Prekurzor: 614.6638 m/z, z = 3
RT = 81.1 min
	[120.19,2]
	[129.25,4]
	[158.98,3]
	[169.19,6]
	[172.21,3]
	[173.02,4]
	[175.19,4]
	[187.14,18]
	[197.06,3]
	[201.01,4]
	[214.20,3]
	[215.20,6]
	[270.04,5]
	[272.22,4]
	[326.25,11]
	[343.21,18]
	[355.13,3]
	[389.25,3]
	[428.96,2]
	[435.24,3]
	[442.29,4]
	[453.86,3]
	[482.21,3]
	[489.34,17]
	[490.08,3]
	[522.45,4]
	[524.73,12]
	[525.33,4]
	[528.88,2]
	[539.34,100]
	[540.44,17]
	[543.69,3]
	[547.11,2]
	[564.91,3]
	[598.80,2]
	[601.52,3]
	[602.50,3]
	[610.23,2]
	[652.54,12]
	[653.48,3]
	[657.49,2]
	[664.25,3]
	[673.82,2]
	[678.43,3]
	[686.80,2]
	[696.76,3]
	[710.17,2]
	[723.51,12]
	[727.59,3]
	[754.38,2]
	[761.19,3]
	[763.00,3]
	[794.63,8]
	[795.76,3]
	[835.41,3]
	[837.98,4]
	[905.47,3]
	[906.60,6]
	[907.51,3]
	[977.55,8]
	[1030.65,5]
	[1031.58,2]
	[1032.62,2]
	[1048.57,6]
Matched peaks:
| m/z | ion |
|---|---|
| 175.19 | y1 +R |
| 343.21 | y3 +PA |
| 172.21 | y3++ |
| 442.29 | y4 +V |
| 539.34 | y5 +P |
| 723.51 | y7 +AL |
| 794.63 | y8 +A |
| 215.20 | b2 +TL |
| 272.22 | b3 +G |
| 435.24 | b4 +Y |
| 906.60 | b9 |
| 453.86 | b9++ |
| 977.55 | b10 +A |
| 489.34 | b10++ |
| 1048.57 | b11 +A |
| 326.25 | y3-NH3 |
| 187.14 | a2 |
| 652.54 | y6 or b14++ |
| 540.44 | y5 isotope |
| 795.76 | y8 isotope |
| 907.51 | b9 isotope |
Best hit: TLGYGDVAEAAAALPVPAR
Posterior probability: 99%
Elemental formula: C82H132N22O26; Precursor mass error: +0.7 ppm; Bond coverage: 11 of 18; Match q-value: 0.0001; Measured neutral mass: 1840.970 Da; Order taken from the database: T1-L2, G5-E9, A13-L14, P17-A18

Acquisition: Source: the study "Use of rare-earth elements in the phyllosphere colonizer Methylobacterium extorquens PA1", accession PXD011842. Sampled organism(s): Methylorubrum extorquens PA1. Experimental condition: strain: PA1; material: bacterial cells. Protease: trypsin. These are HCD spectra acquired on Orbitrap Fusion. Fragments were measured at unit resolution, so match them within 0.5 m/z.